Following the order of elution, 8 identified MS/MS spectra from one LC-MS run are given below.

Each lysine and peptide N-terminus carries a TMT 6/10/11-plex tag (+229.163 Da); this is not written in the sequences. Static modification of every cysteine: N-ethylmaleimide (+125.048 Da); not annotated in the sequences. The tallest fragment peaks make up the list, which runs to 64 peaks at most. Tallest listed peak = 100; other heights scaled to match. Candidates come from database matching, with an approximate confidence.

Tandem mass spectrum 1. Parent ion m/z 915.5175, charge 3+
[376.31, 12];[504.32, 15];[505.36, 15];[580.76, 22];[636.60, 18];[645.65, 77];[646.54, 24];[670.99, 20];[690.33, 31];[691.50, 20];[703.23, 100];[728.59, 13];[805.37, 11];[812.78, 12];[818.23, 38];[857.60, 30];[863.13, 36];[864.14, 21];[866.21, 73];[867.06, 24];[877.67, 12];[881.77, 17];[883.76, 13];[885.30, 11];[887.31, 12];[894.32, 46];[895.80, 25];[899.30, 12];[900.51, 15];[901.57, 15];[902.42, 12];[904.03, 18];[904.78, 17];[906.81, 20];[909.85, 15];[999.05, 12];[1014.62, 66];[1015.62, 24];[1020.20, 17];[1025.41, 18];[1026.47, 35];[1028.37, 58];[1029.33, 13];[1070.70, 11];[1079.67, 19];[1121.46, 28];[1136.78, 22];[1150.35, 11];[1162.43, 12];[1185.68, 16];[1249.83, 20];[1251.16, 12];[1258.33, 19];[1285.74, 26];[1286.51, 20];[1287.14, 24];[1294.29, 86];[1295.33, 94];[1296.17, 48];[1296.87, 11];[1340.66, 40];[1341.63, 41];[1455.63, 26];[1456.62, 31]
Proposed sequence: SRDEALLPNDDELKWGAK 99%
Cleavages seen: 7 of 17
Assignments:
[376.31, 12] = y1;[504.32, 15] = y3;[505.36, 15] = ?;[580.76, 22] = ?;[636.60, 18] = ?;[645.65, 77] = y7^2+;[646.54, 24] = ?;[670.99, 20] = b10^2+;[690.33, 31] = y4;[691.50, 20] = ?;[703.23, 100] = ?;[728.59, 13] = b11^2+;[805.37, 11] = ?;[812.78, 12] = ?;[818.23, 38] = ?;[857.60, 30] = ?;[863.13, 36] = ?;[864.14, 21] = ?;[866.21, 73] = y11^2+;[867.06, 24] = ?;[877.67, 12] = ?;[881.77, 17] = ?;[883.76, 13] = ?;[885.30, 11] = ?;[887.31, 12] = ?;[894.32, 46] = ?;[895.80, 25] = ?;[899.30, 12] = ?;[900.51, 15] = ?;[901.57, 15] = ?;[902.42, 12] = ?;[904.03, 18] = ?;[904.78, 17] = ?;[906.81, 20] = ?;[909.85, 15] = precursor-H2O^3+;[999.05, 12] = ?;[1014.62, 66] = b7 or y14^2+;[1015.62, 24] = ?;[1020.20, 17] = ?;[1025.41, 18] = ?;[1026.47, 35] = ?;[1028.37, 58] = b14^2+;[1029.33, 13] = ?;[1070.70, 11] = ?;[1079.67, 19] = ?;[1121.46, 28] = b15^2+;[1136.78, 22] = y16^2+;[1150.35, 11] = ?;[1162.43, 12] = ?;[1185.68, 16] = ?;[1249.83, 20] = ?;[1251.16, 12] = ?;[1258.33, 19] = ?;[1285.74, 26] = ?;[1286.51, 20] = ?;[1287.14, 24] = ?;[1294.29, 86] = ?;[1295.33, 94] = ?;[1296.17, 48] = ?;[1296.87, 11] = ?;[1340.66, 40] = b10;[1341.63, 41] = b10 isotope;[1455.63, 26] = b11;[1456.62, 31] = ?

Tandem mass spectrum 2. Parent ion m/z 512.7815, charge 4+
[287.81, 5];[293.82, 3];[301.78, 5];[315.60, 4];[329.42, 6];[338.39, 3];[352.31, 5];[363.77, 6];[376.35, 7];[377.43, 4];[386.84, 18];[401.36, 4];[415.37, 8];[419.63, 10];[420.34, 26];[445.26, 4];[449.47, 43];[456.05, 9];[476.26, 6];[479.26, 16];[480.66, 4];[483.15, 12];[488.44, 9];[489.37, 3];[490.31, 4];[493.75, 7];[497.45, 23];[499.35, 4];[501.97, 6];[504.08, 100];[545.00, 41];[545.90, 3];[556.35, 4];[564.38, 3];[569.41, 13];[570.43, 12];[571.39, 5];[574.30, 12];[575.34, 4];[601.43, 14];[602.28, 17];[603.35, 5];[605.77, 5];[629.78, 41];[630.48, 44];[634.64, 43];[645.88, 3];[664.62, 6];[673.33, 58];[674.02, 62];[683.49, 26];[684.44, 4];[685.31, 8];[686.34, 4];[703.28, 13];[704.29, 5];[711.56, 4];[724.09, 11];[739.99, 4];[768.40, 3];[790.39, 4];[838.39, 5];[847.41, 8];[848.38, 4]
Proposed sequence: WWTSGILHPHCK 99%
Cleavages seen: 8 of 11
Assignments:
[287.81, 5] = ?;[293.82, 3] = ?;[301.78, 5] = ?;[315.60, 4] = ?;[329.42, 6] = ?;[338.39, 3] = ?;[352.31, 5] = ?;[363.77, 6] = ?;[376.35, 7] = y1;[377.43, 4] = ?;[386.84, 18] = ?;[401.36, 4] = ?;[415.37, 8] = ?;[419.63, 10] = y4^2+;[420.34, 26] = ?;[445.26, 4] = ?;[449.47, 43] = y9^3+;[456.05, 9] = ?;[476.26, 6] = ?;[479.26, 16] = ?;[480.66, 4] = ?;[483.15, 12] = y10^3+;[488.44, 9] = y5^2+;[489.37, 3] = ?;[490.31, 4] = ?;[493.75, 7] = ?;[497.45, 23] = ?;[499.35, 4] = ?;[501.97, 6] = ?;[504.08, 100] = ?;[545.00, 41] = y6^2+;[545.90, 3] = ?;[556.35, 4] = ?;[564.38, 3] = ?;[569.41, 13] = ?;[570.43, 12] = ?;[571.39, 5] = ?;[574.30, 12] = a2;[575.34, 4] = ?;[601.43, 14] = y7^2+;[602.28, 17] = b2;[603.35, 5] = b2 isotope;[605.77, 5] = ?;[629.78, 41] = y8^2+;[630.48, 44] = ?;[634.64, 43] = ?;[645.88, 3] = ?;[664.62, 6] = ?;[673.33, 58] = y9^2+;[674.02, 62] = ?;[683.49, 26] = ?;[684.44, 4] = ?;[685.31, 8] = ?;[686.34, 4] = ?;[703.28, 13] = b3;[704.29, 5] = b3 isotope;[711.56, 4] = ?;[724.09, 11] = y10^2+;[739.99, 4] = ?;[768.40, 3] = ?;[790.39, 4] = b4;[838.39, 5] = y4;[847.41, 8] = b5;[848.38, 4] = b5 isotope

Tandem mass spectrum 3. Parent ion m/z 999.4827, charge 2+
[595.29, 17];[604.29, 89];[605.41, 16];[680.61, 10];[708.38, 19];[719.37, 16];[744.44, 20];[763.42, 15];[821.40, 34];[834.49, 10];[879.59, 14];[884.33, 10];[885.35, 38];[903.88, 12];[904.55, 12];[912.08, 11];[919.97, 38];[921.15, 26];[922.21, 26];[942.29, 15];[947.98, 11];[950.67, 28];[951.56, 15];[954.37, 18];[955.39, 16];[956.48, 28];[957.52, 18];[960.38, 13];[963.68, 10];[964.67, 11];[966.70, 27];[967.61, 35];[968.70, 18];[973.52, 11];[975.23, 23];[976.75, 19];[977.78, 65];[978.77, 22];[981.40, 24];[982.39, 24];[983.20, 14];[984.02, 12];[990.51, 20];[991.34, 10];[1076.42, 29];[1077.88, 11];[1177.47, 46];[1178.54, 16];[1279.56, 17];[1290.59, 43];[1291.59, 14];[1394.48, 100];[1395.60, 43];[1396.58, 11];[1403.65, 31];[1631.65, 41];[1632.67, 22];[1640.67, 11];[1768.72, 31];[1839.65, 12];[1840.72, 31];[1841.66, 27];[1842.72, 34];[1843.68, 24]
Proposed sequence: HCLLTCEDCK 99%
Cleavages seen: 7 of 9
Assignments:
[595.29, 17] = b2;[604.29, 89] = y2;[605.41, 16] = y2 isotope;[680.61, 10] = ?;[708.38, 19] = b3;[719.37, 16] = y3;[744.44, 20] = ?;[763.42, 15] = ?;[821.40, 34] = b4;[834.49, 10] = ?;[879.59, 14] = ?;[884.33, 10] = ?;[885.35, 38] = ?;[903.88, 12] = ?;[904.55, 12] = b5-H2O;[912.08, 11] = ?;[919.97, 38] = ?;[921.15, 26] = ?;[922.21, 26] = ?;[942.29, 15] = ?;[947.98, 11] = ?;[950.67, 28] = ?;[951.56, 15] = ?;[954.37, 18] = ?;[955.39, 16] = ?;[956.48, 28] = ?;[957.52, 18] = ?;[960.38, 13] = ?;[963.68, 10] = ?;[964.67, 11] = ?;[966.70, 27] = ?;[967.61, 35] = ?;[968.70, 18] = ?;[973.52, 11] = ?;[975.23, 23] = ?;[976.75, 19] = ?;[977.78, 65] = ?;[978.77, 22] = ?;[981.40, 24] = ?;[982.39, 24] = ?;[983.20, 14] = ?;[984.02, 12] = ?;[990.51, 20] = precursor-H2O^2+;[991.34, 10] = ?;[1076.42, 29] = y5;[1077.88, 11] = ?;[1177.47, 46] = y6;[1178.54, 16] = y6 isotope;[1279.56, 17] = b7;[1290.59, 43] = y7;[1291.59, 14] = y7 isotope;[1394.48, 100] = b8;[1395.60, 43] = b8 isotope;[1396.58, 11] = ?;[1403.65, 31] = y8;[1631.65, 41] = y9;[1632.67, 22] = y9 isotope;[1640.67, 11] = ?;[1768.72, 31] = ?;[1839.65, 12] = ?;[1840.72, 31] = ?;[1841.66, 27] = ?;[1842.72, 34] = ?;[1843.68, 24] = ?

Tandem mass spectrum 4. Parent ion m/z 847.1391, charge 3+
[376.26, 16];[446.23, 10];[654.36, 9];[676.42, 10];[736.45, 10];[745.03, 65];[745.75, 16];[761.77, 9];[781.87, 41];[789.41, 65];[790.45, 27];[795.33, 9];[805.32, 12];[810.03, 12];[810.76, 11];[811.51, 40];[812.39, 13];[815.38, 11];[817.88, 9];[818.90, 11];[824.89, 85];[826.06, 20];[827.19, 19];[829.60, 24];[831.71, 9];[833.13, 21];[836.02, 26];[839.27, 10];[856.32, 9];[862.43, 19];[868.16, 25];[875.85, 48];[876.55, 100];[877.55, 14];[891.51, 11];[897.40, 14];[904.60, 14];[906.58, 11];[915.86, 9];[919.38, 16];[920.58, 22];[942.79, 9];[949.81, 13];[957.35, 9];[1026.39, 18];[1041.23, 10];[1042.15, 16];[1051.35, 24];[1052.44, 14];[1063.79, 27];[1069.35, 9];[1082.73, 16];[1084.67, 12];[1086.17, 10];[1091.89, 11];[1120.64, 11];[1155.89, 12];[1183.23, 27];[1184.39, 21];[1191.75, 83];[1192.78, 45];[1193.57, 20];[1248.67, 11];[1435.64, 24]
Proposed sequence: AINNYNPKDFDWNLK 99%
Cleavages seen: 9 of 14
Assignments:
[376.26, 16] = y1;[446.23, 10] = ?;[654.36, 9] = ?;[676.42, 10] = ?;[736.45, 10] = ?;[745.03, 65] = b9^2+;[745.75, 16] = ?;[761.77, 9] = ?;[781.87, 41] = ?;[789.41, 65] = y4;[790.45, 27] = y4 isotope;[795.33, 9] = ?;[805.32, 12] = b5;[810.03, 12] = ?;[810.76, 11] = ?;[811.51, 40] = ?;[812.39, 13] = ?;[815.38, 11] = ?;[817.88, 9] = ?;[818.90, 11] = b10^2+;[824.89, 85] = ?;[826.06, 20] = ?;[827.19, 19] = ?;[829.60, 24] = ?;[831.71, 9] = ?;[833.13, 21] = ?;[836.02, 26] = ?;[839.27, 10] = ?;[856.32, 9] = ?;[862.43, 19] = ?;[868.16, 25] = y10^2+;[875.85, 48] = b11^2+;[876.55, 100] = ?;[877.55, 14] = ?;[891.51, 11] = a6;[897.40, 14] = ?;[904.60, 14] = y5;[906.58, 11] = ?;[915.86, 9] = ?;[919.38, 16] = b6;[920.58, 22] = ?;[942.79, 9] = ?;[949.81, 13] = y11^2+;[957.35, 9] = ?;[1026.39, 18] = b13^2+;[1041.23, 10] = ?;[1042.15, 16] = ?;[1051.35, 24] = ?;[1052.44, 14] = ?;[1063.79, 27] = y13^2+;[1069.35, 9] = ?;[1082.73, 16] = b14^2+;[1084.67, 12] = ?;[1086.17, 10] = ?;[1091.89, 11] = ?;[1120.64, 11] = ?;[1155.89, 12] = ?;[1183.23, 27] = ?;[1184.39, 21] = ?;[1191.75, 83] = ?;[1192.78, 45] = ?;[1193.57, 20] = ?;[1248.67, 11] = ?;[1435.64, 24] = ?

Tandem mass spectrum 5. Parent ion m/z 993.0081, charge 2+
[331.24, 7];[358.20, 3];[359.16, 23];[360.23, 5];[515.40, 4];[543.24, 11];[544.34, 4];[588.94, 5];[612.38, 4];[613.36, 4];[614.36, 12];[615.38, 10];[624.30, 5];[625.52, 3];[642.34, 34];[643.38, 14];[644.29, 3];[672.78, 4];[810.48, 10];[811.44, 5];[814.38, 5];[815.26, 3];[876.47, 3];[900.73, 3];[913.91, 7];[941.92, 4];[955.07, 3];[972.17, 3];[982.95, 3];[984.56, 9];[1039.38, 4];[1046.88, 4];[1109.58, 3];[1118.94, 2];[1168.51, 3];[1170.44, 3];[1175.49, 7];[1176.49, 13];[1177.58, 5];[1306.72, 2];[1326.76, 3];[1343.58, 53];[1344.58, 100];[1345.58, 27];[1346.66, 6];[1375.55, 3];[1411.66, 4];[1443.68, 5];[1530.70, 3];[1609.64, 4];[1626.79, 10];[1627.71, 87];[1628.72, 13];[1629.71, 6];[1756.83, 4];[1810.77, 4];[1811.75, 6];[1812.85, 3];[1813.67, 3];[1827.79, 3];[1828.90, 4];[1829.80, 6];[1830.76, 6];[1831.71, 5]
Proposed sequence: EPSVPAPCAVSAAFER 90%
Cleavages seen: 5 of 15
Assignments:
[331.24, 7] = a1;[358.20, 3] = ?;[359.16, 23] = b1;[360.23, 5] = b1 isotope;[515.40, 4] = a3;[543.24, 11] = b3;[544.34, 4] = b3 isotope;[588.94, 5] = ?;[612.38, 4] = ?;[613.36, 4] = ?;[614.36, 12] = a4;[615.38, 10] = ?;[624.30, 5] = b4-H2O;[625.52, 3] = ?;[642.34, 34] = b4;[643.38, 14] = b4 isotope;[644.29, 3] = ?;[672.78, 4] = ?;[810.48, 10] = b6;[811.44, 5] = b6 isotope;[814.38, 5] = ?;[815.26, 3] = ?;[876.47, 3] = ?;[900.73, 3] = ?;[913.91, 7] = ?;[941.92, 4] = ?;[955.07, 3] = ?;[972.17, 3] = ?;[982.95, 3] = ?;[984.56, 9] = ?;[1039.38, 4] = ?;[1046.88, 4] = ?;[1109.58, 3] = ?;[1118.94, 2] = ?;[1168.51, 3] = ?;[1170.44, 3] = ?;[1175.49, 7] = y10;[1176.49, 13] = ?;[1177.58, 5] = ?;[1306.72, 2] = ?;[1326.76, 3] = ?;[1343.58, 53] = y12;[1344.58, 100] = ?;[1345.58, 27] = ?;[1346.66, 6] = ?;[1375.55, 3] = ?;[1411.66, 4] = ?;[1443.68, 5] = ?;[1530.70, 3] = ?;[1609.64, 4] = y15-NH3;[1626.79, 10] = y15;[1627.71, 87] = ?;[1628.72, 13] = ?;[1629.71, 6] = ?;[1756.83, 4] = ?;[1810.77, 4] = b15;[1811.75, 6] = ?;[1812.85, 3] = ?;[1813.67, 3] = ?;[1827.79, 3] = ?;[1828.90, 4] = ?;[1829.80, 6] = ?;[1830.76, 6] = ?;[1831.71, 5] = ?

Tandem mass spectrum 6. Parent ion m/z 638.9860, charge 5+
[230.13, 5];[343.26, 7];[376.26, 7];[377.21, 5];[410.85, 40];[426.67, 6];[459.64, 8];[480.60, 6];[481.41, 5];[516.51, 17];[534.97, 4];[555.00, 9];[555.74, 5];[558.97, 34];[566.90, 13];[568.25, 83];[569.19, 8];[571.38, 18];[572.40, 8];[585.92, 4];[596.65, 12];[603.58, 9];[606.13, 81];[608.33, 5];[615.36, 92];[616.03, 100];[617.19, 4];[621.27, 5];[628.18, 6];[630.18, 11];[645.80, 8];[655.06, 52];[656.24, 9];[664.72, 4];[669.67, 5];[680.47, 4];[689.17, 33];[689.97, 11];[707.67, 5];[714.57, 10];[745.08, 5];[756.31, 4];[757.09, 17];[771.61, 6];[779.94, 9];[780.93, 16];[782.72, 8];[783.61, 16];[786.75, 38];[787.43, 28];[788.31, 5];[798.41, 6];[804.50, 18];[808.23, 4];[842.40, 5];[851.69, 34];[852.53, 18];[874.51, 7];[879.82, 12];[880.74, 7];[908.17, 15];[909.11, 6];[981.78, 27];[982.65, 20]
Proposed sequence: ELVPIAAQLDREHLFPTAQVKK 99%
Cleavages seen: 10 of 21
Assignments:
[230.13, 5] = ?;[343.26, 7] = ?;[376.26, 7] = y1;[377.21, 5] = ?;[410.85, 40] = ?;[426.67, 6] = ?;[459.64, 8] = ?;[480.60, 6] = ?;[481.41, 5] = ?;[516.51, 17] = y5^2+;[534.97, 4] = ?;[555.00, 9] = ?;[555.74, 5] = ?;[558.97, 34] = ?;[566.90, 13] = y6^2+;[568.25, 83] = b13^3+;[569.19, 8] = ?;[571.38, 18] = b3;[572.40, 8] = b3 isotope;[585.92, 4] = ?;[596.65, 12] = ?;[603.58, 9] = ?;[606.13, 81] = b14^3+;[608.33, 5] = ?;[615.36, 92] = y7^2+;[616.03, 100] = ?;[617.19, 4] = ?;[621.27, 5] = ?;[628.18, 6] = ?;[630.18, 11] = ?;[645.80, 8] = ?;[655.06, 52] = b15^3+;[656.24, 9] = ?;[664.72, 4] = ?;[669.67, 5] = ?;[680.47, 4] = ?;[689.17, 33] = y8^2+;[689.97, 11] = ?;[707.67, 5] = ?;[714.57, 10] = ?;[745.08, 5] = ?;[756.31, 4] = ?;[757.09, 17] = y15^3+;[771.61, 6] = ?;[779.94, 9] = ?;[780.93, 16] = ?;[782.72, 8] = ?;[783.61, 16] = ?;[786.75, 38] = ?;[787.43, 28] = b19^3+;[788.31, 5] = ?;[798.41, 6] = ?;[804.50, 18] = y17^3+;[808.23, 4] = ?;[842.40, 5] = ?;[851.69, 34] = b13^2+;[852.53, 18] = ?;[874.51, 7] = ?;[879.82, 12] = ?;[880.74, 7] = ?;[908.17, 15] = b14^2+;[909.11, 6] = ?;[981.78, 27] = b15^2+;[982.65, 20] = ?

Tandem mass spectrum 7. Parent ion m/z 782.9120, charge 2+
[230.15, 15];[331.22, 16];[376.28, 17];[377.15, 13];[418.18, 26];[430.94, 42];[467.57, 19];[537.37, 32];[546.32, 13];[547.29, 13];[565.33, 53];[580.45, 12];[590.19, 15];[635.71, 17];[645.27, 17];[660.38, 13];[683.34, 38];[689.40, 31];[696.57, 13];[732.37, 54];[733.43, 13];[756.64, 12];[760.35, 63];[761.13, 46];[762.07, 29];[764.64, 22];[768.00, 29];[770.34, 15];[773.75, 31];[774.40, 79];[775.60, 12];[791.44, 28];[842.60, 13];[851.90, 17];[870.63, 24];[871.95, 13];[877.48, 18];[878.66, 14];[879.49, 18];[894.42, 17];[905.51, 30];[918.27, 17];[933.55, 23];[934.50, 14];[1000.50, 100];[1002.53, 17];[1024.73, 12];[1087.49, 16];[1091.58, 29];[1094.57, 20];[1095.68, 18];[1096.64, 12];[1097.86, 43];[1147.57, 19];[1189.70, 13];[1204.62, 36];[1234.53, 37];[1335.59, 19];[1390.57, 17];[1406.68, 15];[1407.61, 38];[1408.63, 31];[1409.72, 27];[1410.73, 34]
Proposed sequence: TSFPENWLWR 99%
Cleavages seen: 8 of 9
Assignments:
[230.15, 15] = ?;[331.22, 16] = b1;[376.28, 17] = ?;[377.15, 13] = ?;[418.18, 26] = b2;[430.94, 42] = ?;[467.57, 19] = ?;[537.37, 32] = a3;[546.32, 13] = ?;[547.29, 13] = b3-H2O;[565.33, 53] = b3;[580.45, 12] = ?;[590.19, 15] = ?;[635.71, 17] = ?;[645.27, 17] = ?;[660.38, 13] = y4;[683.34, 38] = ?;[689.40, 31] = ?;[696.57, 13] = ?;[732.37, 54] = ?;[733.43, 13] = ?;[756.64, 12] = ?;[760.35, 63] = ?;[761.13, 46] = ?;[762.07, 29] = ?;[764.64, 22] = ?;[768.00, 29] = ?;[770.34, 15] = ?;[773.75, 31] = precursor-H2O^2+;[774.40, 79] = y5;[775.60, 12] = y5 isotope;[791.44, 28] = b5;[842.60, 13] = ?;[851.90, 17] = ?;[870.63, 24] = ?;[871.95, 13] = ?;[877.48, 18] = a6;[878.66, 14] = ?;[879.49, 18] = ?;[894.42, 17] = ?;[905.51, 30] = b6;[918.27, 17] = ?;[933.55, 23] = ?;[934.50, 14] = ?;[1000.50, 100] = y7;[1002.53, 17] = ?;[1024.73, 12] = ?;[1087.49, 16] = ?;[1091.58, 29] = b7;[1094.57, 20] = ?;[1095.68, 18] = ?;[1096.64, 12] = ?;[1097.86, 43] = ?;[1147.57, 19] = y8;[1189.70, 13] = ?;[1204.62, 36] = b8;[1234.53, 37] = y9;[1335.59, 19] = ?;[1390.57, 17] = b9;[1406.68, 15] = ?;[1407.61, 38] = ?;[1408.63, 31] = ?;[1409.72, 27] = ?;[1410.73, 34] = ?

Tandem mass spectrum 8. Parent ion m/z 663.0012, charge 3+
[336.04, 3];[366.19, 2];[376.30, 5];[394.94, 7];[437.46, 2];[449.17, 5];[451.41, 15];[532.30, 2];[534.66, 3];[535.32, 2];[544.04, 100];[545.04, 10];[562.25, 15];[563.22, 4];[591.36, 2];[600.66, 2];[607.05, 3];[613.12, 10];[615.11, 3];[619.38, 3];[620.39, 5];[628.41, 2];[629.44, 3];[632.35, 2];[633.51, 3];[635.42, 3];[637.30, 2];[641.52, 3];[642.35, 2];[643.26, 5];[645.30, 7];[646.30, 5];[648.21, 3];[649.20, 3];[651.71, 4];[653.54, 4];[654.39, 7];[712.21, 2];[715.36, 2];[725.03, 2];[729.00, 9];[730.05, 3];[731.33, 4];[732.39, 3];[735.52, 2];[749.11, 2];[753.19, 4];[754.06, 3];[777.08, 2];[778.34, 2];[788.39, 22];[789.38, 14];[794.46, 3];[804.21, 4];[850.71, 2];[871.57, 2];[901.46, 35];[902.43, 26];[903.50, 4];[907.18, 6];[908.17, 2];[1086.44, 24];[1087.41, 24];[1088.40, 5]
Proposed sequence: ADFPAGIPECGTDALR 90%
Cleavages seen: 4 of 15
Assignments:
[336.04, 3] = ?;[366.19, 2] = ?;[376.30, 5] = ?;[394.94, 7] = ?;[437.46, 2] = ?;[449.17, 5] = ?;[451.41, 15] = b7^2+;[532.30, 2] = ?;[534.66, 3] = ?;[535.32, 2] = ?;[544.04, 100] = y9^2+;[545.04, 10] = ?;[562.25, 15] = ?;[563.22, 4] = ?;[591.36, 2] = ?;[600.66, 2] = ?;[607.05, 3] = ?;[613.12, 10] = ?;[615.11, 3] = ?;[619.38, 3] = ?;[620.39, 5] = ?;[628.41, 2] = ?;[629.44, 3] = ?;[632.35, 2] = y6;[633.51, 3] = ?;[635.42, 3] = ?;[637.30, 2] = ?;[641.52, 3] = ?;[642.35, 2] = ?;[643.26, 5] = ?;[645.30, 7] = ?;[646.30, 5] = ?;[648.21, 3] = ?;[649.20, 3] = ?;[651.71, 4] = ?;[653.54, 4] = ?;[654.39, 7] = ?;[712.21, 2] = ?;[715.36, 2] = ?;[725.03, 2] = ?;[729.00, 9] = ?;[730.05, 3] = ?;[731.33, 4] = b5;[732.39, 3] = ?;[735.52, 2] = ?;[749.11, 2] = ?;[753.19, 4] = ?;[754.06, 3] = ?;[777.08, 2] = ?;[778.34, 2] = ?;[788.39, 22] = b6;[789.38, 14] = b6 isotope;[794.46, 3] = ?;[804.21, 4] = ?;[850.71, 2] = ?;[871.57, 2] = ?;[901.46, 35] = b7;[902.43, 26] = b7 isotope;[903.50, 4] = ?;[907.18, 6] = ?;[908.17, 2] = ?;[1086.44, 24] = y9;[1087.41, 24] = ?;[1088.40, 5] = ?

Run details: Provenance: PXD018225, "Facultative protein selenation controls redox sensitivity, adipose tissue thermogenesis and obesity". The analysed material came from Mus musculus. The study developed a mass spectrometric method to detect selenium incorporated into proteins in place of sulfur, focusing on thermogenic adipose tissue in mice. It examined facultative selenocysteine incorporation at cysteine sites such as UCP1 C253 and the effect of dietary selenium supplementation. Digestion was done with trypsin. Instrument: LTQ Orbitrap Velos; fragmentation: CID. Fragments were measured at unit resolution, so match them within 0.5 m/z.